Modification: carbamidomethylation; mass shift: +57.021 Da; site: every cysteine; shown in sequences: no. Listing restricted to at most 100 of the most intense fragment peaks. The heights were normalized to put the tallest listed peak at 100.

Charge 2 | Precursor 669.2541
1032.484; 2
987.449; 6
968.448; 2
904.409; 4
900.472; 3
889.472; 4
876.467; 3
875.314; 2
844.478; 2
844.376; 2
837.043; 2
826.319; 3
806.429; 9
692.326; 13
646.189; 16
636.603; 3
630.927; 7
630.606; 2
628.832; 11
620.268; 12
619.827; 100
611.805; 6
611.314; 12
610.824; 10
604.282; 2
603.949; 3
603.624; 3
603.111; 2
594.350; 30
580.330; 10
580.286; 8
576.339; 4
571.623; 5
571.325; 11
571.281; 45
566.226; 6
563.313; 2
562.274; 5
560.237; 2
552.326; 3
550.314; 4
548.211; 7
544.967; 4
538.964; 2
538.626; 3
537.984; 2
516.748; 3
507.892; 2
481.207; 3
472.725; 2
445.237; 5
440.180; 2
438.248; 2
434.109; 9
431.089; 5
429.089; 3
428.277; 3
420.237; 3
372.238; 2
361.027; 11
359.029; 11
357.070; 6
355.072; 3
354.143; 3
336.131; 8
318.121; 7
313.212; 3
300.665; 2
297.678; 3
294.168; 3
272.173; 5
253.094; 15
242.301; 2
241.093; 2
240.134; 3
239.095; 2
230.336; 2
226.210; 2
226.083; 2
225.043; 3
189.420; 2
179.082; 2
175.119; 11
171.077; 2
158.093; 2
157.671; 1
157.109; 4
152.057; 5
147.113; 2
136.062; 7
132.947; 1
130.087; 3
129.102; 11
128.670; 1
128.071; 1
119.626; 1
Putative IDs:
#1 HDT[Phospho]PDPS[Phospho]PRR 99%
Formula: C48H78N18O23P2
Order taken from the database: H1-D2, P4-D5, P6-S7, P8-R9
Ion assignments:
m/z 175.119: y1
m/z 428.277: y3
m/z 692.326: y5
m/z 904.409: y7
m/z 253.094: b2
m/z 434.109: b3
m/z 646.189: b5
m/z 157.109: y1-18
m/z 158.093: y1-17
m/z 313.212: y2-18
m/z 594.350: y5-98
m/z 297.678: y5-98(2+)
m/z 806.429: y7-98
m/z 987.449: y8-98
m/z 336.131: b3-98
m/z 548.211: b5-98
m/z 620.268: precursor-98(2+)

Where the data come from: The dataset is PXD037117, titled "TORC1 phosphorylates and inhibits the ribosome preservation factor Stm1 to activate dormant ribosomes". Species listed for the study: Saccharomyces cerevisiae and Homo sapiens. Recorded for this sample: extract: phosphopeptides (Fe(III)-IMAC enrichment). The spectra were recorded on Orbitrap Fusion Lumos.